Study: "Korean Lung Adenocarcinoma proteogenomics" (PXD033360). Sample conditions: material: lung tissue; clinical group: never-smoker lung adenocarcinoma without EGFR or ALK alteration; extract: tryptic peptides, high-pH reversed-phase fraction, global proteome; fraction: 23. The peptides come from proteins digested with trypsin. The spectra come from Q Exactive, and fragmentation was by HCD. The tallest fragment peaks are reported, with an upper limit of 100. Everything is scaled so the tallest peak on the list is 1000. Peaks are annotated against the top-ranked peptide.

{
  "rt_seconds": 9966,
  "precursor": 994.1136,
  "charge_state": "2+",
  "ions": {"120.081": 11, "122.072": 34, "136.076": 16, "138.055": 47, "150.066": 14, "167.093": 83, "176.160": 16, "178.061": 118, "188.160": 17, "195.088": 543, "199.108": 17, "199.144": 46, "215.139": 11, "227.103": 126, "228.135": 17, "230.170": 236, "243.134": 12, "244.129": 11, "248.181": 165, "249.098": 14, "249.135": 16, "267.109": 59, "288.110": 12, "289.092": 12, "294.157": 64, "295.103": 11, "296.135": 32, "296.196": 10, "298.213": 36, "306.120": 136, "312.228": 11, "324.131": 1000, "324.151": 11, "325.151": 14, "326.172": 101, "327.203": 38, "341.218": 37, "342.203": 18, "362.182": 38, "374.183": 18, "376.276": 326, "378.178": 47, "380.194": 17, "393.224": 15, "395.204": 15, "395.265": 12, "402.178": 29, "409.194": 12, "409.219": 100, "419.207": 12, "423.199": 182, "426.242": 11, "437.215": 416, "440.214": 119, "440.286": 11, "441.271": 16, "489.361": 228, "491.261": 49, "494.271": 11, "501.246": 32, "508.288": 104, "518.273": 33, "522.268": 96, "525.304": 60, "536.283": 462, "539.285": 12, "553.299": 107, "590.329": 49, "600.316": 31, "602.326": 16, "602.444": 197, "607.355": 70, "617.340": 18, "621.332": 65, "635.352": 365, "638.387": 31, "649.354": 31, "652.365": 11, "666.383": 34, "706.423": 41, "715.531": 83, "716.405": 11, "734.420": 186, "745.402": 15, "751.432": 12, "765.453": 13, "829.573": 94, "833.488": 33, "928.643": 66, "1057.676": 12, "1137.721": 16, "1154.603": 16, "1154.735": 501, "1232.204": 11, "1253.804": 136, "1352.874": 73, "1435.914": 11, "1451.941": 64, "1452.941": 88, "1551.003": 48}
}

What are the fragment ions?
b3+ 324.131
b2+ 195.088
y8+ 1154.735
b5+ 536.283
b4+ 437.215
b6+ 635.352
y1+ 376.276
intact tag 230.170
y2+ 489.361
y3+ 602.444
b7+ 734.420
y9+ 1253.804
b3-H2O+ 306.120
int. PE 227.103
int. PEVN 440.214
int. PEVNL 553.299
a5+ 508.288
int. VPE 326.172
a4+ 409.219
y5+ 829.573
y11+ M+1 1452.941
a2+ 167.093
y4+ 715.531
y10+ 1352.874
a6+ 607.355
y6+ 928.643
y11+ 1451.941
int. HE 267.109
y12+ 1551.003
int. VV 199.144
a7+ 706.423
int. VNL 327.203
int. HEI-H2O 362.182
int. NLL 341.218
int. VVV 298.213
int. PEVNLL 666.383
b8+ 833.488
b5-H2O+ 518.273
a3+ 296.135
int. EIV 342.203
b6-H2O+ 617.340
int. PE-CO 199.108
int. NL 228.135
int. HEI 380.194
int. EIVV 441.271
int. HE-H2O 249.098
y7+ 1057.676
b4-H2O+ 419.207
int. EI 243.134
int. VVVP 395.265
int. VNLL 440.286
int. IVV 312.228
int. EI-CO 215.139
b7-H2O+ 716.405
int. VVP 296.196

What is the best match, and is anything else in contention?
GHEIVVVVPEVNLLLK(+229.16)
Assignment confidence: 0.99

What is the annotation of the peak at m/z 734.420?
At m/z 734.420: b7+, corresponding to the first 7 residues (GHEIVVV), charge 1+.

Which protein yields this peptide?
UDP-glucuronosyltransferase 1A6 (UGT1A6, P19224), residues 53 to 68.